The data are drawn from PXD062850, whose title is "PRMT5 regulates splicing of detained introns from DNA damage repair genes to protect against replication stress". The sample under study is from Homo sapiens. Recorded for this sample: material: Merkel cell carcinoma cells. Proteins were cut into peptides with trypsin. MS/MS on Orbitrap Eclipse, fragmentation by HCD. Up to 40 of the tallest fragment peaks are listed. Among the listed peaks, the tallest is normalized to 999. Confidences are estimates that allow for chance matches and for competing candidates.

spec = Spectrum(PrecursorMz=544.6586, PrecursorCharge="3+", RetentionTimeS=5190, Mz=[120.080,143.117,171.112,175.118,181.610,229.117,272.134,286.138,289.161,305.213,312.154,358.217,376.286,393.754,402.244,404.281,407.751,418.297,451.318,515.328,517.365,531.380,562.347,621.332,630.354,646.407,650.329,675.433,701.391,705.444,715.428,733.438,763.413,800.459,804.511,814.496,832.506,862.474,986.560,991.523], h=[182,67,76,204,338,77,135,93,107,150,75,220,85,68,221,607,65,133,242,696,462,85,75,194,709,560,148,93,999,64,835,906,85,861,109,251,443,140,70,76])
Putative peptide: (tmtpro)-VLESVVADLLNR
Assignment confidence: high
Competing matches: none in contention
Modified residues: a TMTpro tag on the N-terminus
Elemental formula: C66[13C]7H127N17[15N]2O22
Monoisotopic mass: 1630.9579 Da
Error: -2.4 ppm
Bonds covered: 11 of 11
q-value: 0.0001
Protein match: Intermembrane lipid transfer protein VPS13C (VPS13C, Q709C8)
Protein positions: 2-13
Observed mass: 1630.954 Da
Order not fixed by the main ion series: none
Annotation: y1 at 175.118, y2 at 289.161, y3 at 402.244, y4 at 515.328, y5 at 630.354, y6 at 701.391, y7 at 800.459, y9 at 986.560, b1 at 404.281, b2 at 517.365, b3 at 646.407, b4 at 733.438, b5 at 832.506, y2-NH3 at 272.134, b4-H2O at 715.428, b5-H2O at 814.496, a1 at 376.286, a4 at 705.444, a5 at 804.511, int(VA-CO) at 143.117, int(VA) at 171.112, int(DL) at 229.117, int(VAD) at 286.138, intact tag at 305.213